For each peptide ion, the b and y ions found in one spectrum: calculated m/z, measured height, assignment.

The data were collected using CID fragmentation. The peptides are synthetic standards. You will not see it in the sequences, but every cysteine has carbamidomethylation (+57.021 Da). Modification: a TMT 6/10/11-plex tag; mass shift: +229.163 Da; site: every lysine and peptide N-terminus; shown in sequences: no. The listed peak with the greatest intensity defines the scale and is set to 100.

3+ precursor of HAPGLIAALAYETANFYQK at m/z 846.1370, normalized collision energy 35
353.216 : 2 <b5++>,
376.276 : 51 <y1>,
407.737 : 1 <y4++>,
409.758 : 2 <b6++>,
438.266 : 2 <b2>,
445.276 : 10 <b7++>,
480.795 : 28 <b8++>,
500.277 : 2 <y6++>,
504.334 : 45 <y2>,
537.337 : 24 <b9++>,
550.801 : 2 <y7++>,
572.856 : 52 <b10++>,
592.340 : 2 <b4>,
615.322 : 4 <y8++>,
654.387 : 23 <b11++>,
667.398 : 50 <y3>,
696.854 : 5 <y9++>,
705.424 : 7 <b5>,
718.909 : 40 <b12++>,
732.372 : 12 <y10++>,
769.432 : 23 <b13++>,
788.914 : 11 <y11++>,
804.951 : 32 <b14++>,
814.466 : 62 <y4>,
818.509 : 44 <b6>,
859.951 : 4 <y13++>,
861.972 : 40 <b15++>,
889.546 : 5 <b7>,
916.493 : 5 <y14++>,
928.509 : 44 <y5>,
935.507 : 96 <b16++>,
960.583 : 6 <b8>,
973.035 : 6 <y15++>,
999.546 : 22 <y6>,
1001.546 : 6 <y16++>,
1017.038 : 79 <b17++>,
1050.072 : 6 <y17++>,
1073.667 : 9 <b9>,
1081.068 : 100 <b18++>,
1085.591 : 2 <y18++>,
1100.594 : 16 <y7>,
1144.704 : 13 <b10>,
1229.636 : 7 <y8>,
1307.767 : 2 <b11>,
1392.700 : 6 <y9>,
1436.810 : 2 <b12>,
1463.737 : 4 <y10>,
1537.858 : 7 <b13>

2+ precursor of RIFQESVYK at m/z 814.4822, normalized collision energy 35
376.276 : 46 <y1>,
386.271 : 22 <b1>,
495.782 : 3 <b6++>,
499.355 : 4 <b2>,
539.339 : 64 <y2>,
545.316 : 5 <b7++>,
626.848 : 4 <b8++>,
638.407 : 18 <y3>,
646.424 : 9 <b3>,
725.440 : 100 <y4>,
774.482 : 21 <b4>,
854.482 : 20 <y5>,
903.525 : 75 <b5>,
982.541 : 13 <y6>,
990.557 : 12 <b6>,
1089.625 : 31 <b7>,
1129.609 : 32 <y7>,
1242.693 : 48 <y8>,
1252.689 : 43 <b8>

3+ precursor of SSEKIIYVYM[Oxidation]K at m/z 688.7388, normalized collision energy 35
317.202 : 2 <b1>,
343.691 : 2 <y3++>,
376.276 : 13 <y1>,
393.225 : 1 <y4++>,
445.771 : 13 <b4++>,
502.313 : 31 <b5++>,
523.311 : 12 <y2>,
533.277 : 6 <b3>,
558.855 : 100 <b6++>,
640.387 : 81 <b7++>,
766.470 : 9 <y8++>,
771.453 : 33 <b9++>,
785.443 : 11 <y4>,
830.991 : 2 <y9++>,
844.970 : 8 <b10++>,
874.507 : 3 <y10++>,
948.506 : 20 <y5>,
1003.619 : 2 <b5>,
1061.590 : 4 <y6>,
1116.703 : 3 <b6>,
1378.835 : 1 <b8>

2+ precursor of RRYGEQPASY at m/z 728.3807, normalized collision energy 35
269.113 : 6 <y2>,
340.150 : 3 <y3>,
386.271 : 8 <b1>,
437.203 : 33 <y4>,
446.254 : 27 <b5++>,
510.283 : 48 <b6++>,
535.749 : 2 <y9++>,
542.372 : 11 <b2>,
558.809 : 14 <b7++>,
565.262 : 20 <y5>,
594.328 : 34 <b8++>,
637.844 : 100 <b9++>,
705.436 : 57 <b3>,
751.326 : 2 <y7>,
762.457 : 13 <b4>,
891.500 : 44 <b5>,
914.389 : 5 <y8>,
1019.558 : 6 <b6>,
1070.490 : 19 <y9>

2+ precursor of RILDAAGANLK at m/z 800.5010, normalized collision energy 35
376.276 : 12 <y1>,
386.271 : 5 <b1>,
489.360 : 6 <y2>,
499.355 : 2 <b2>,
556.325 : 3 <b9++>,
603.403 : 6 <y3>,
612.439 : 5 <b3>,
674.440 : 3 <y4>,
727.466 : 100 <b4>,
731.461 : 8 <y5>,
869.541 : 4 <b6>,
873.536 : 95 <y7>,
926.562 : 2 <b7>,
988.562 : 6 <y8>,
997.599 : 2 <b8>,
1101.646 : 4 <y9>,
1111.642 : 6 <b9>,
1214.731 : 6 <y10>,
1224.726 : 5 <b10>

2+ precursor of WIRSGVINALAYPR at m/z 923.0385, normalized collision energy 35
272.172 : 4 <y2>,
416.250 : 14 <b1>,
435.235 : 5 <y3>,
506.272 : 4 <y4>,
521.324 : 2 <b7++>,
529.334 : 11 <b2>,
578.345 : 15 <b8++>,
613.864 : 35 <b9++>,
619.356 : 5 <y5>,
658.875 : 4 <y12++>,
670.406 : 56 <b10++>,
685.435 : 11 <b3>,
690.393 : 5 <y6>,
705.925 : 100 <b11++>,
715.417 : 7 <y13++>,
772.467 : 4 <b4>,
787.456 : 43 <b12++>,
804.436 : 9 <y7>,
829.488 : 3 <b5>,
835.983 : 15 <b13++>,
917.520 : 1 <y8>,
928.557 : 2 <b6>,
1016.589 : 3 <y9>,
1041.641 : 4 <b7>,
1073.610 : 16 <y10>,
1155.684 : 6 <b8>,
1160.642 : 38 <y11>,
1226.721 : 7 <b9>,
1316.743 : 2 <y12>,
1339.805 : 9 <b10>,
1410.842 : 17 <b11>,
1429.827 : 1 <y13>,
1573.905 : 22 <b12>,
1670.958 : 11 <b13>

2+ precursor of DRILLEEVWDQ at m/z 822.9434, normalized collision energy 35
345.197 : 2 <b1>,
448.183 : 2 <y3>,
485.300 : 3 <b6++>,
549.821 : 11 <b7++>,
599.356 : 13 <b8++>,
692.395 : 10 <b9++>,
727.466 : 3 <b4>,
749.909 : 100 <b10++>,
805.336 : 1 <y6>,
840.550 : 3 <b5>,
969.593 : 4 <b6>,
1098.636 : 6 <b7>,
1197.704 : 11 <b8>,
1300.690 : 3 <y10>,
1383.783 : 3 <b9>,
1498.810 : 2 <b10>

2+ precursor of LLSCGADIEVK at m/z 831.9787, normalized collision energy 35
343.254 : 26 <b1>,
376.276 : 28 <y1>,
456.338 : 24 <b2>,
475.344 : 34 <y2>,
543.370 : 15 <b3>,
560.797 : 2 <y8++>,
604.387 : 22 <y3>,
703.401 : 13 <b4>,
717.471 : 95 <y4>,
760.422 : 14 <b5>,
903.535 : 7 <y6>,
946.487 : 100 <b7>,
960.556 : 26 <y7>,
1059.571 : 18 <b8>,
1120.587 : 16 <y8>,
1188.613 : 42 <b9>,
1207.619 : 43 <y9>,
1287.682 : 22 <b10>,
1320.703 : 27 <y10>